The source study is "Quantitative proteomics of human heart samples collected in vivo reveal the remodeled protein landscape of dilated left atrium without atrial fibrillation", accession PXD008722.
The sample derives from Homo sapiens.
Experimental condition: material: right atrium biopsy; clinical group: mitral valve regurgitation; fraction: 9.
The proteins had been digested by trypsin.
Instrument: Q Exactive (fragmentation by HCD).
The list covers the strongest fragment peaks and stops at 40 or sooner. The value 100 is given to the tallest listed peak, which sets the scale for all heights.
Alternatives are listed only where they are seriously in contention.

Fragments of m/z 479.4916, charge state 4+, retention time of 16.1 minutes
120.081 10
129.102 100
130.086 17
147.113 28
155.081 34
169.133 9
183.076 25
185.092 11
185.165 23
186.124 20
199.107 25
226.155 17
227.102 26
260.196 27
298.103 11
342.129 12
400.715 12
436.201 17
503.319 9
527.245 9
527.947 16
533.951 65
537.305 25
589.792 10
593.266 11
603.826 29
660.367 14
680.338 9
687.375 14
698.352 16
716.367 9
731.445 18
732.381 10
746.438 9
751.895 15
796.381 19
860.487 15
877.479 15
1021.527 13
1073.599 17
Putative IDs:
* EADPEDGKPVMDKVKEK (99%)
PTMs: none
Calculated mass: 1913.9404 Da
Mass error: -1.6 ppm
Share of listed intensity explained: 48%
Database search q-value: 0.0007
Source protein: Calpastatin (CAST, P20810)
Neutral mass: 1913.937 Da
Marked peaks: 147.113 y1; 503.319 y4; 746.438 y6; 877.479 y7; 1073.599 y9; 537.305 y9++; 687.375 y12++; 751.895 y13++; 533.951 y14+++; 400.715 y14++++; 129.102 y1-H2O; 130.086 y1-NH3; 183.076 b2-H2O; 298.103 b3-H2O; 342.129 internal DPE; 527.245 internal PEDGK